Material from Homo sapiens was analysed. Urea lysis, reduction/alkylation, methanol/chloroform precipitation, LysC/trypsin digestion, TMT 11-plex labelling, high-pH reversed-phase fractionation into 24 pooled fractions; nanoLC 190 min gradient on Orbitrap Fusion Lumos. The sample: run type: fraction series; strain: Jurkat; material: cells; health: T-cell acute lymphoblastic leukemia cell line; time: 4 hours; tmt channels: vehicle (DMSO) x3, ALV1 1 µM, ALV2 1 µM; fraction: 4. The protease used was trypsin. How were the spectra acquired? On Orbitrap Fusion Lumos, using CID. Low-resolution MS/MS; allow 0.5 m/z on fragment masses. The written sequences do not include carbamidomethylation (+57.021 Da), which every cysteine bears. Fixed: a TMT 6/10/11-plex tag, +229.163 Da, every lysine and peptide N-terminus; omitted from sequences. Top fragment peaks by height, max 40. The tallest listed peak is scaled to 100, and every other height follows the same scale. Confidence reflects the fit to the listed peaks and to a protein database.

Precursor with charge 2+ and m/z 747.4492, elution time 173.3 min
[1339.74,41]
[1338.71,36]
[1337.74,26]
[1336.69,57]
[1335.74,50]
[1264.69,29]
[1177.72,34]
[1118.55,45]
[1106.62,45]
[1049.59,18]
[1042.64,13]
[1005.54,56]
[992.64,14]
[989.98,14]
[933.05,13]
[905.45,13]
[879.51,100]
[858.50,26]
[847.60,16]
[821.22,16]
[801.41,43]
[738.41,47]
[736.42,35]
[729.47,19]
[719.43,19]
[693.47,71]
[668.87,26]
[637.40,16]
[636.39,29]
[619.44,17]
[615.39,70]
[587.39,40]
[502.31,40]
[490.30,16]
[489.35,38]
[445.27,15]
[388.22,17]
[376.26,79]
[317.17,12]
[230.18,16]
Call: SAGGIWGFIK (0.99)
PTMs: only the fixed ones | Elemental formula: C66[13C]8H114N14[15N]2O16 | Precursor error: +2.1 ppm | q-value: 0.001 | Protein: Protein PRRC1 (PRRC1, Q96M27) | Precursor neutral mass: 1492.884 Da
Fragment assignments: 317.17 -> b1; 376.26 -> y1; 388.22 -> b2; 445.27 -> b3; 489.35 -> y2; 490.30 -> y2 M+1; 502.31 -> b4; 615.39 -> b5; 619.44 -> y3-17; 636.39 -> y3; 637.40 -> y3 M+1; 693.47 -> y4; 738.41 -> p-18^2; 801.41 -> b6; 858.50 -> b7; 879.51 -> y5; 992.64 -> y6; 1005.54 -> b8; 1049.59 -> y7; 1106.62 -> y8; 1118.55 -> b9; 1177.72 -> y9